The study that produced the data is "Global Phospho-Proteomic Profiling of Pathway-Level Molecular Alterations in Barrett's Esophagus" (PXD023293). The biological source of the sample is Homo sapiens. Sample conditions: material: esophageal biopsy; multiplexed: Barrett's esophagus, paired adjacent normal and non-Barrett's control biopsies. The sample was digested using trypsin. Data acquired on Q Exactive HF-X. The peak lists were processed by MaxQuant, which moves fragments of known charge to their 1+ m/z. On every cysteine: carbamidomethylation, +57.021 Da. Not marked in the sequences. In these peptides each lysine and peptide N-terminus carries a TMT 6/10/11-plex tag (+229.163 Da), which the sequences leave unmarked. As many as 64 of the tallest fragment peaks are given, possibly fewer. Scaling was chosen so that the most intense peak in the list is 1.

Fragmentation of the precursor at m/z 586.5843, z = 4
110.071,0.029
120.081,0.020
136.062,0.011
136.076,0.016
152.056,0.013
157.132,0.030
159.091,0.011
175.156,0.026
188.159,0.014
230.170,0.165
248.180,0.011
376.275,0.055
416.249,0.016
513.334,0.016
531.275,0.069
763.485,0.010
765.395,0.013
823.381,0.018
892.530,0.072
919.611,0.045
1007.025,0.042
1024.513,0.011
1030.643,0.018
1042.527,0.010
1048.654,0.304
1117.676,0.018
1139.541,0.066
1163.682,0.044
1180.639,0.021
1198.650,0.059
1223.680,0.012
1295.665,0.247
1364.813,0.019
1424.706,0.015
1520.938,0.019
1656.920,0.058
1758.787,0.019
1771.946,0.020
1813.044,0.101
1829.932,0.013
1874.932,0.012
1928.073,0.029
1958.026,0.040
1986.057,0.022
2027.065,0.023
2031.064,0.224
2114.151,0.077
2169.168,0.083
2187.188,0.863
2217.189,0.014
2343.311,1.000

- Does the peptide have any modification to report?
  Yes, it bears deamidation on N6.

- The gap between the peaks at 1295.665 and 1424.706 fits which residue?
  Observed 129.041, residue mass 129.043, matched to glutamate (E).

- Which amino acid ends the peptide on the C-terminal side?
  K, lysine.

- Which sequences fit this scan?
  #1 WDYEKN(+0.98)EWKK [99%]

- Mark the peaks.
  [(2343.311, "p"), (1048.654, "y4"), (1295.665, "b6"), (230.170, "tag ion"), (1813.044, "y8"), (531.275, "b2"), (376.275, "y1"), (919.611, "y3"), (1163.682, "y5"), (1928.073, "y9"), (1180.639, "b5"), (1520.938, "y6"), (823.381, "b4"), (1030.643, "y4-H2O"), (416.249, "b1"), (136.076, "imm(Y)"), (1424.706, "b7"), (765.395, "int(DYEK)"), (159.091, "imm(W)")]

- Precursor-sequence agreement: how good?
  m/z (calc) = 586.5843; error = 0.0 ppm.